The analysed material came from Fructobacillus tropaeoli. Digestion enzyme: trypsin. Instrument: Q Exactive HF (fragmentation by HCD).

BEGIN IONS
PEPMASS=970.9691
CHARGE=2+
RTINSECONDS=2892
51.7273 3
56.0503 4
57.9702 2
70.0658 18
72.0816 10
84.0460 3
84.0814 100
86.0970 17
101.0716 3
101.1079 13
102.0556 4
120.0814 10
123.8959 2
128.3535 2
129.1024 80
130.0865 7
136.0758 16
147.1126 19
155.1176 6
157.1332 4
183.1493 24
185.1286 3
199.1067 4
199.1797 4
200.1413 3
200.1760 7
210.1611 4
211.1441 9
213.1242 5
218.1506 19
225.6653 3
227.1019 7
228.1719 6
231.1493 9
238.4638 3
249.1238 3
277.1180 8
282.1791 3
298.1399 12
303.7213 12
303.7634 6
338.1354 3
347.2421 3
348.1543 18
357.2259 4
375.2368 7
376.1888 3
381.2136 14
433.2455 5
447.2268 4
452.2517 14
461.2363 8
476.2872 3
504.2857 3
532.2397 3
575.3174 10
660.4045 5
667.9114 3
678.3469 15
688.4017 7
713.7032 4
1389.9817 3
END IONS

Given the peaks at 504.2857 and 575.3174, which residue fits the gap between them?
The gap equals 71.0317 and corresponds to alanine (A), which has a residue mass of 71.0371.

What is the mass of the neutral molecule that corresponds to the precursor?
1939.924 Da. Working: subtract the proton mass 1.00728 from the m/z, then multiply by 2.

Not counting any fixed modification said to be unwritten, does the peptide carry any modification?
No.

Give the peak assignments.
y1+ = 147.11, y2+ = 218.15, y3+ = 381.21, y4+ = 452.25, y6+ = 678.35, b2+ = 228.17, b3+ = 375.24, b4+ = 504.29, b5+ = 575.32, b6+ = 688.40, y1-H2O+ = 129.10, y1-NH3+ = 130.09, y2-H2O+ = 200.14, b2-H2O+ = 210.16, b2-NH3+ = 211.14, b3-H2O+ = 357.23, a1+ = 101.11, a2+ = 200.18, a3+ = 347.24, a4+ = 476.29, a6+ = 660.40, int PEA = 298.14, int FEA = 348.15, int VFE = 376.19, int VFEA = 447.23, int PEAYA = 532.24, immonium P = 70.07, immonium V = 72.08, immonium K-NH3 = 84.08, immonium L/I = 86.10, immonium E = 102.06, immonium F = 120.08, immonium Y = 136.08

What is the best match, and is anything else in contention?
  KVFEAIMEGEEPEAYAK (99%)